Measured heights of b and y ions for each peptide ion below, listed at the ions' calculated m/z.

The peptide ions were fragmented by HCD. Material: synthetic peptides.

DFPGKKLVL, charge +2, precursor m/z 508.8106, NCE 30
132.102 4 y1
231.170 4 y2
263.103 10 b2
377.763 100 y7++
443.263 2 b8++
451.297 13 y8++
472.349 2 y4
600.444 1 y5
657.466 6 y6
673.367 1 b6
754.519 30 y7
786.451 2 b7